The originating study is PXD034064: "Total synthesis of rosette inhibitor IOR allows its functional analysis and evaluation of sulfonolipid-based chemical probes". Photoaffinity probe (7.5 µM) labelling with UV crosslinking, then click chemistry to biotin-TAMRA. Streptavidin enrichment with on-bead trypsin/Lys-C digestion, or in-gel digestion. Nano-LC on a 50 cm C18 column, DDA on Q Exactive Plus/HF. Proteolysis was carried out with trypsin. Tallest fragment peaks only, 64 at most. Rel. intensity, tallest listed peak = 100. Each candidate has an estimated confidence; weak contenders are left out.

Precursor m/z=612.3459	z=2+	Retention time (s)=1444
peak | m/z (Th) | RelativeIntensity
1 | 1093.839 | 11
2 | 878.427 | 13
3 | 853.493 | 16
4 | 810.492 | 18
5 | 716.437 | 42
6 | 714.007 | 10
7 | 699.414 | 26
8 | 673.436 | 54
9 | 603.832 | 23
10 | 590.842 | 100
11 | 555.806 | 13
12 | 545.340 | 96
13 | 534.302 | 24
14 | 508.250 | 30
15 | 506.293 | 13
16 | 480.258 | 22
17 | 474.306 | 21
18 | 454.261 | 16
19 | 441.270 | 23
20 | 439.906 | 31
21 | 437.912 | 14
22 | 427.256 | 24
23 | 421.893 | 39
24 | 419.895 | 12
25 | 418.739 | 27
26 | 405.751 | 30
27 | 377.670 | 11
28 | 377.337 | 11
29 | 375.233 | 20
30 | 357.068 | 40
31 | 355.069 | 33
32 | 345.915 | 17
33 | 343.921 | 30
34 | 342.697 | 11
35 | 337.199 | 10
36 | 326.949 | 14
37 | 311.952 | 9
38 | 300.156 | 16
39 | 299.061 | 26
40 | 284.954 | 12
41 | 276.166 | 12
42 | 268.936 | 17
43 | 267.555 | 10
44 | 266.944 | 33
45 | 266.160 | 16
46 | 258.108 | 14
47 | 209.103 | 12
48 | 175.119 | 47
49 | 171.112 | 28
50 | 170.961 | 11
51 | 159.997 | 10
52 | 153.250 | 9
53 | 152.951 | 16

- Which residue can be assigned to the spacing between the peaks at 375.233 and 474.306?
  For a gap of 99.073, the match is valine (V), with residue mass 99.068.

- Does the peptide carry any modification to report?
  Yes, carbamylation on K6.

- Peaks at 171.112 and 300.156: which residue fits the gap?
  That is a gap of 129.044, so it matches glutamate (E) (residue mass 129.043).

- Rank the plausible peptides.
  LGEAHK[+43.0058]AVVTR [90%]

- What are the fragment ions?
  y1	175.119
y2	276.166
y3	375.233
y4	474.306
y5	545.340
y6	716.437
y7	853.493
y7^2	427.256
y10^2	555.806
b2	171.112
b3	300.156
b5	508.250
y6-17	699.414
y7-17^2	418.739
y8-17^2	454.261
a5	480.258
prec-17^2	603.832
internal-GEA	258.108